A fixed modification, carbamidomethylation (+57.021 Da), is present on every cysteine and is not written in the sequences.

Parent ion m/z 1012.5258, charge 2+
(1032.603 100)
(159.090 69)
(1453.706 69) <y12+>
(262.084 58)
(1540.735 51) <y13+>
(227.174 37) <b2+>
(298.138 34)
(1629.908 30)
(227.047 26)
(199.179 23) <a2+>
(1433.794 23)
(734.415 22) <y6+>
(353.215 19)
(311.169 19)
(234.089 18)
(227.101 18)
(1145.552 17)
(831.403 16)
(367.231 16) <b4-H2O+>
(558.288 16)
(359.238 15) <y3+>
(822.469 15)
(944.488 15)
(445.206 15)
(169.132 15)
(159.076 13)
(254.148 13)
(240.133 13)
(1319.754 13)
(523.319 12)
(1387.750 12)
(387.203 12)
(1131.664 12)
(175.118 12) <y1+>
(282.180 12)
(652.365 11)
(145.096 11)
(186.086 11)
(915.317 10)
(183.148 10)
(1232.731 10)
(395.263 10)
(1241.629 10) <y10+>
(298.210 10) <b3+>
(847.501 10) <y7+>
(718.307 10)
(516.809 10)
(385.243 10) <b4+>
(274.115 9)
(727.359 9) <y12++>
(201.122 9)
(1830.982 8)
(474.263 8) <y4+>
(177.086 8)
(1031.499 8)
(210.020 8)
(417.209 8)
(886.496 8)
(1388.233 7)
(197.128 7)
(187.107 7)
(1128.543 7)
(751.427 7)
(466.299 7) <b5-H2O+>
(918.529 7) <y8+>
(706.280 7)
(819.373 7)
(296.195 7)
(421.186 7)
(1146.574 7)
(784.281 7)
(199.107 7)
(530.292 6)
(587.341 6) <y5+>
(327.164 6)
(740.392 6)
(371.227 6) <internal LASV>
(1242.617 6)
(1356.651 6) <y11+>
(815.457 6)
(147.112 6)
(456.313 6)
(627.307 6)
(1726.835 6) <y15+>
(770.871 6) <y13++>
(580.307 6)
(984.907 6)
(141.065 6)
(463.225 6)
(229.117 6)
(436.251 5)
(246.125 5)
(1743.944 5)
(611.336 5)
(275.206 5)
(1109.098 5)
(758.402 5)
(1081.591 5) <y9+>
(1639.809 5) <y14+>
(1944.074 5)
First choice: ILASVSPDCYAIFIDALR
Conf.: near certain
Modified residues: only the fixed ones | Chemical formula: C92H146N22O27S | Error: -3.9 ppm | Share of listed intensity explained: 26% | Bond coverage: 15 of 17 | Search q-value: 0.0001

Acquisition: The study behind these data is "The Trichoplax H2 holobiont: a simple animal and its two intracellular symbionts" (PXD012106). This one is from Trichoplax sp. H2. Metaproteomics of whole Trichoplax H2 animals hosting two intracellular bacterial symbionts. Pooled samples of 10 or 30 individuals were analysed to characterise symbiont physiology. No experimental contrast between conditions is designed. Conditions of this sample: material: whole animals. Digestion was done with trypsin. Run on Q Exactive, fragmented with HCD.